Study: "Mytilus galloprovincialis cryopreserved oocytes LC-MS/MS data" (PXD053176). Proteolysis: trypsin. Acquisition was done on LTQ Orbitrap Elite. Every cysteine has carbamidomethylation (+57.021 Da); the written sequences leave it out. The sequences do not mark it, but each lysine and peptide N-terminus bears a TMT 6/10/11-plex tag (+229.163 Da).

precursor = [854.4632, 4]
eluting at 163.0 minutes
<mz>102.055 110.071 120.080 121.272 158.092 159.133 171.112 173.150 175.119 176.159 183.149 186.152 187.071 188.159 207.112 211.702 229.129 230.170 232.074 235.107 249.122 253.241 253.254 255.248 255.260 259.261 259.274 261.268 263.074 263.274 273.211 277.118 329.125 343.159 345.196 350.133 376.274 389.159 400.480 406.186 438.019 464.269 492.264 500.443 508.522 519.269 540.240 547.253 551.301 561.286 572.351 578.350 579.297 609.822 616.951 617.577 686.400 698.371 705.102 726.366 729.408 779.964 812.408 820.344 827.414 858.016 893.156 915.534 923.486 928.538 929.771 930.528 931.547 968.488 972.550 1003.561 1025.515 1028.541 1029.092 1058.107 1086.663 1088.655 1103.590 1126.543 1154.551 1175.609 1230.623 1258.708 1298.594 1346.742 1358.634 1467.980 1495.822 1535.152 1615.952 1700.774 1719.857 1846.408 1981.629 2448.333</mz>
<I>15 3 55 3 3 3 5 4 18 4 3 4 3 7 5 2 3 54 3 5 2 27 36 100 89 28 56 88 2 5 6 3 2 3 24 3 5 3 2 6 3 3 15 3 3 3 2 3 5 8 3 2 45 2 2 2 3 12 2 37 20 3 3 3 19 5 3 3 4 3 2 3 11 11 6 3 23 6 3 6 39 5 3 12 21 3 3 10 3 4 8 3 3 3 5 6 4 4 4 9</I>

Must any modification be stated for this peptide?
No, none to report.

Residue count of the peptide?
The peptide is 24 residues long.

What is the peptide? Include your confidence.
#1 DFSFELGEFGLNDVKGDKPIICAR | 0.99

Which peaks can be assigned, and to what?
175.119  y1
406.186  y3
519.269  y4
729.408  y6
1086.663  y7
1258.708  y9
1615.952  y10
858.016  y11^2
572.351  y11^3
915.534  y12^2
972.550  y13^2
1029.092  y14^2
686.400  y14^3
345.196  b1
492.264  b2
579.297  b3
726.366  b4
968.488  b6
1025.515  b7
1154.551  b8
1358.634  b10
1700.774  b13
158.092  y1-NH3
229.129  y2-NH3
389.159  y3-NH3
561.286  b3-H2O
464.269  a2
551.301  a3
698.371  a4
343.159  internal LND
102.055  Imm-E
120.080  Imm-F
230.170  tag ion

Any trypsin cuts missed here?
Missed after K15; count 1.